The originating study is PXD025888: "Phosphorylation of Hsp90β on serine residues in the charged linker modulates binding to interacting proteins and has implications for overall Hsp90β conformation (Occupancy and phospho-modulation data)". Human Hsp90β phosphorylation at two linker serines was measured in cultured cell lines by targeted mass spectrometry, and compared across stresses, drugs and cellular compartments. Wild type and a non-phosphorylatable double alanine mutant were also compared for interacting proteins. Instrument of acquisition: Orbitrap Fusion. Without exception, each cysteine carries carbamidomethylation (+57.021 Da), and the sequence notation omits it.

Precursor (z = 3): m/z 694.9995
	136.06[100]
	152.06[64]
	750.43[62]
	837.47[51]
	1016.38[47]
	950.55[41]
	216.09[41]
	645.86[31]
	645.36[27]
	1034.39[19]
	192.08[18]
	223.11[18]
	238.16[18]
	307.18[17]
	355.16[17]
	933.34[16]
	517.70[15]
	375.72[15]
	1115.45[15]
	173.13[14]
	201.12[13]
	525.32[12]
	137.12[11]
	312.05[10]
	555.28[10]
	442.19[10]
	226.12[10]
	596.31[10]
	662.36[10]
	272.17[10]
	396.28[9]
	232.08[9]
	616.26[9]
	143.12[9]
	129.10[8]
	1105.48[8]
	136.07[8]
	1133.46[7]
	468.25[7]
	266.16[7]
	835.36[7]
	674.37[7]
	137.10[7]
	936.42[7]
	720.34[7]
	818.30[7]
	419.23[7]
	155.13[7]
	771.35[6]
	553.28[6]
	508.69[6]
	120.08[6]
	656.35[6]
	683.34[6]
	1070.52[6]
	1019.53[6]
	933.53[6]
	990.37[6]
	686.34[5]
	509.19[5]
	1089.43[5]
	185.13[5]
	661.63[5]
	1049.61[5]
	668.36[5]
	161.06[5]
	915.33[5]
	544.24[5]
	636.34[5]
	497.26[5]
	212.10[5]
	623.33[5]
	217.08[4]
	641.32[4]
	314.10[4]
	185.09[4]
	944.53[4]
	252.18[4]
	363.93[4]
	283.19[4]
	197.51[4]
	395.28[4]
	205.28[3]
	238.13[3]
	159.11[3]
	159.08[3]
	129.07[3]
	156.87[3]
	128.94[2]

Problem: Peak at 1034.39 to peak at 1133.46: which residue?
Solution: Delta = 99.07; match: valine (V) (residue mass 99.07).

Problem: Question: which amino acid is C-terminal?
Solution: Lysine (K).

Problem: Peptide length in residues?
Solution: Residues: 18.

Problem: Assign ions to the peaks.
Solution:
155.13,y(1) +K(+8)
283.19,y(2) +Q
396.28,y(3) +L
525.32,y(4) +E
750.43,y(6) +PQ
375.72,y(6)++
837.47,y(7) +S
419.23,y(7)++
950.55,y(8) +L
1049.61,y(9) +V
238.16,b(2) +R(+10)A
616.26,b(5) +S(ph)PN
933.34,b(8) +SDD
1034.39,b(9) +T
517.70,b(9)++
1133.46,b(10) +V
137.12,y(1)-H2O
266.16,y(2)-NH3
636.34,y(5)-NH3
933.53,y(8)-NH3
307.18,b(3)-H3PO4
720.34,b(7)-H3PO4
835.36,b(8)-H3PO4
915.33,b(8)-H2O
936.42,b(9)-H3PO4
1016.38,b(9)-H2O
508.69,b(9)-H2O++
509.19,b(9)-NH3++
1115.45,b(10)-H2O
771.35,b(14)-NH3++
1105.48,a(10)
662.36,precursor-H3PO4+++
173.13,int TV-CO
185.09,int SP
201.12,int TV
212.10,int PN
217.08,int DT
226.12,int PQ
355.16,int PQE
442.19,int SPQE
468.25,int PQEL
596.31,int PQELQ

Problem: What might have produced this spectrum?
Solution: R(+10)AS(ph)PNSDDTVLSPQELQK(+8) (95%)

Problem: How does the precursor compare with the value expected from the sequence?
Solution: Referenced to the computed m/z of 694.9989, the error is +0.8 ppm.

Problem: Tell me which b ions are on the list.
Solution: b2, b5, b8, b9 and b10.

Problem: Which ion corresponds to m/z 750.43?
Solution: Identity of m/z 750.43: y(6) - the last 6 residues (PQELQK), charge 1+.